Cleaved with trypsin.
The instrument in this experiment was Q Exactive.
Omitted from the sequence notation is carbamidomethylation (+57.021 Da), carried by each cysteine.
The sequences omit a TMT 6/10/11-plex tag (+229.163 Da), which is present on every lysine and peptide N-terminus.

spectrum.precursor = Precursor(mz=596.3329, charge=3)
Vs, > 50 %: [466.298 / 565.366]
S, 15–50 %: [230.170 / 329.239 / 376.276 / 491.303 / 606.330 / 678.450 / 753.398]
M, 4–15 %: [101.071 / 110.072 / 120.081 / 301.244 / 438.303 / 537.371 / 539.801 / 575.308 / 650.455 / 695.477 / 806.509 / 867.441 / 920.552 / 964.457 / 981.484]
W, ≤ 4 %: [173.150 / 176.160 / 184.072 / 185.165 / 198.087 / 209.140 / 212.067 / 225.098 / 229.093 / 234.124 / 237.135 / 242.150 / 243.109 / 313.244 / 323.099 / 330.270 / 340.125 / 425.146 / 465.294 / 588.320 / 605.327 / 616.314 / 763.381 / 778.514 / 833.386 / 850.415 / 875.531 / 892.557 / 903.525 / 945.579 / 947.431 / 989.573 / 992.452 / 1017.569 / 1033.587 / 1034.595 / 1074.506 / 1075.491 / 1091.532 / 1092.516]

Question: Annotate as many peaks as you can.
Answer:
- 101.07: immonium Q
- 110.07: immonium H
- 120.08: immonium F
- 209.14: int. HV-CO
- 229.09: int. NN
- 230.17: intact tag
- 237.14: int. HV
- 242.15: int. LQ
- 243.11: int. QN
- 301.24: a1
- 329.24: b1
- 376.28: y1
- 438.30: a2
- 466.30: b2
- 491.30: y2
- 537.37: a3
- 565.37: b3
- 588.32: y3-H2O
- 606.33: y3
- 650.46: a4
- 678.45: b4
- 753.40: y4
- 778.51: a5
- 806.51: b5
- 850.42: y5-NH3
- 867.44: y5
- 892.56: a6
- 903.53: b6-NH3
- 920.55: b6
- 964.46: y6-NH3
- 981.48: y6
- 1017.57: b7-NH3
- 1034.60: b7
- 1091.53: y7-H2O
- 1092.52: y7-NH3

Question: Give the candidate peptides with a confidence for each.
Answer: VHVLQNNFDDK, 99%

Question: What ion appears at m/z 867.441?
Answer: m/z 867.441 corresponds to y5, i.e. the last 5 residues (NFDDK), charge 1+.

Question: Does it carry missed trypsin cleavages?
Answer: There are none.